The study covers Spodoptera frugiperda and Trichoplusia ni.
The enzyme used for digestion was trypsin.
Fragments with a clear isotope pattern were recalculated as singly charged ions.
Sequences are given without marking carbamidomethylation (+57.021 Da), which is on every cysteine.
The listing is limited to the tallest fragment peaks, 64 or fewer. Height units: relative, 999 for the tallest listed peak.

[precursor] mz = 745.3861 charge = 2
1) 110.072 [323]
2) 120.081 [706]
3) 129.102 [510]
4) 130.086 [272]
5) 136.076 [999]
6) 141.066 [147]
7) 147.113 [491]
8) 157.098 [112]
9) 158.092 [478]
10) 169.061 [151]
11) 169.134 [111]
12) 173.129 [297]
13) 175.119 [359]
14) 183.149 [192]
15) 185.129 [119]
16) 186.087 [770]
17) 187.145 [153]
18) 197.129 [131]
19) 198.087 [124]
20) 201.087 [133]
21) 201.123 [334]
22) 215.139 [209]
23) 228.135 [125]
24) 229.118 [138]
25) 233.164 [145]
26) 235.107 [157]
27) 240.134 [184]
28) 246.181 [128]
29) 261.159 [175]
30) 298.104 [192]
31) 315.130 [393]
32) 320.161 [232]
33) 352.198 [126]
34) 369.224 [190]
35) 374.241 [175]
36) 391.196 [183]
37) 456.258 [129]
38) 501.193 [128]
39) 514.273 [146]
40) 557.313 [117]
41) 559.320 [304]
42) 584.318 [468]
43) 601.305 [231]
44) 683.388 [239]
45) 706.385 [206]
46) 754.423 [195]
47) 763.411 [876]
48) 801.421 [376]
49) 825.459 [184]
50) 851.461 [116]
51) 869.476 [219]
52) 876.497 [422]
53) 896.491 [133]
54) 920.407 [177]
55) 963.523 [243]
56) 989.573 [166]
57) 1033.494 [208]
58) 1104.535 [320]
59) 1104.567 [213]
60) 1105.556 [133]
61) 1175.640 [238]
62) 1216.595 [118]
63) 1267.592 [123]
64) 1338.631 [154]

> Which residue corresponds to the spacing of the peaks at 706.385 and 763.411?
The gap is 57.026, which matches glycine (G), residue mass 57.021.

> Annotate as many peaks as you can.
mz,ion
147.113,y1 +K
374.241,y3 +NI
559.320,y5 +GQ
706.385,y6 +F
763.411,y7 +G
876.497,y8 +L
989.573,y9 +L
1175.640,y11 +AD
186.087,b2 +NA
315.130,b3 +E
501.193,b5 +AD
129.102,y1-H2O
130.086,y1-NH3
169.061,b2-NH3
298.104,b3-NH3
158.092,a2
120.081,immonium F

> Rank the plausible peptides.
  NAEADLLGFGQNIK [0.99]

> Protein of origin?
protein-synthesizing GTPase (LOC118279383, A0A9R0DIE7, Spodoptera frugiperda), residues 284 to 297 (other genes whose proteins hold it: 1).

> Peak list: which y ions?
y1, y3, y5, y6, y7, y8, y9 and y11.